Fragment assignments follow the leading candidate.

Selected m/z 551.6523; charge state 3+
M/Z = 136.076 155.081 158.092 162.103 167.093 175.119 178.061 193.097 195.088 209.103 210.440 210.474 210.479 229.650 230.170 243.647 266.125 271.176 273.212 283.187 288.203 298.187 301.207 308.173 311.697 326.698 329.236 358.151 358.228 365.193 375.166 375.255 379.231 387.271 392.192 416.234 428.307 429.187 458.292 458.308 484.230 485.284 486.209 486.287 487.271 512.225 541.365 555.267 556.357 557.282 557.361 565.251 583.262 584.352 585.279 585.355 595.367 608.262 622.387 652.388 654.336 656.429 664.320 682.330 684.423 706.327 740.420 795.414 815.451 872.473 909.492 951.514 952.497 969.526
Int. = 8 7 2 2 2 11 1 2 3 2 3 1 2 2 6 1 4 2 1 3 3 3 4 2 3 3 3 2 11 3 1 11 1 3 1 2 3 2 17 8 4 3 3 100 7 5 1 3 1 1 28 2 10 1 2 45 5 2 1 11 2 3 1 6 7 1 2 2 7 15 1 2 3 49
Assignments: Imm-Y at 136.08; y1-NH3 at 158.09; y1 at 175.12; tag ion at 230.17; GHA internal at 266.13; y2-NH3 at 271.18; y2 at 288.20; y5++ at 298.19; HAV internal at 308.17; y6++ at 326.70; YGH internal at 358.15; GHAV internal at 365.19; PGYG internal at 375.17; y3 at 387.27; YGHA internal at 429.19; y4 at 458.31; PGYGH internal at 512.23; PGYGHA internal at 583.26; y5 at 595.37; y6 at 652.39; a5 at 656.43; b5 at 684.42; y7 at 815.45; y8 at 872.47; y9-NH3 at 952.50; y9 at 969.53
Ranked matches:
1. (+229.16)-GGQVIPGYGHAVLR (prob. 90%)
2. (+229.16)-GGQIVPGYGHAVLR (prob. 5%)
These differ by one swap of neighbours.
Mods: a TMT 6/10/11-plex tag on the N-terminus; Molecular formula: C72[13C]4H122N21[15N]O19; Monoisotopic mass: 1651.9361 Da; Error: -0.6 ppm; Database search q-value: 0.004; Residues the ladder does not order: G1-I5

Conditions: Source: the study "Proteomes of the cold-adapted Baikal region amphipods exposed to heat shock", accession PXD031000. Sample conditions: organism: Eulimnogammarus cyaneus; material: whole body; mixed conditions: heat shock (24.6 °C, 24 h), control 6 °C before and after exposition, pooled reference. Proteins were subjected to digestion with trypsin. MS/MS acquired on Q Exactive. Multiply charged fragments may be listed at their singly charged m/z, since the data were charge-deconvoluted.